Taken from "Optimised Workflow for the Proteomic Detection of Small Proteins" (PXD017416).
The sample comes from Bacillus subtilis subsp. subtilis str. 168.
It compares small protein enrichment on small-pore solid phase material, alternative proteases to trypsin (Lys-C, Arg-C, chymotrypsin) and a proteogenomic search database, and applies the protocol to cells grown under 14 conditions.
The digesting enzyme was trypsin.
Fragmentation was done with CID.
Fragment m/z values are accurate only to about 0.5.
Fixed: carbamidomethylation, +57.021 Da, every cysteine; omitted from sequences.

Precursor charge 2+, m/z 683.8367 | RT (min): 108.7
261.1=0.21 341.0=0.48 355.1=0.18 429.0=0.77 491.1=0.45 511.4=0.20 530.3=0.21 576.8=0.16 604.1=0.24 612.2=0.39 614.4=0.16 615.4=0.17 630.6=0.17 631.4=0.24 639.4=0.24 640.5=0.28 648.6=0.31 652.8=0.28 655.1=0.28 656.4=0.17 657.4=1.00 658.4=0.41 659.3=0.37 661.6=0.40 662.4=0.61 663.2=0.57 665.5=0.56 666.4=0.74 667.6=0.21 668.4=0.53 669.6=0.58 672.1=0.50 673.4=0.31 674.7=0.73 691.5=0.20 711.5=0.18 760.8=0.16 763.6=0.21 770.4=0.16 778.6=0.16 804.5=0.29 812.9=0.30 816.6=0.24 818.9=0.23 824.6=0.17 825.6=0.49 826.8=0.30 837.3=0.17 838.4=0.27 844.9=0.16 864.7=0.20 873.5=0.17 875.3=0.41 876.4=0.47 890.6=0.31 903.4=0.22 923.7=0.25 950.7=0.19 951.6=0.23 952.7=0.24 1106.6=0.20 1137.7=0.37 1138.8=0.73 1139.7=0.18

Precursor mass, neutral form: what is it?
Mass (neutral) 1365.659 Da, computed as (m/z − 1.00728) × 2.

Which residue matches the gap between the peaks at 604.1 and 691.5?
Measured gap 87.4 versus residue mass 87.0: a match to serine (S).

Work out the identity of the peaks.
261.1 is y2, 491.1 is y4, 604.1 is y5, 674.7 is prec-H2O++, 691.5 is y6, 804.5 is y7, 875.3 is y8, 876.4 is b8, 1106.6 is b10

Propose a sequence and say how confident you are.
AYEQALSLMVNQ, probability 0.95

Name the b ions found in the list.
b8 and b10.

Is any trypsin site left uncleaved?
Zero missed sites.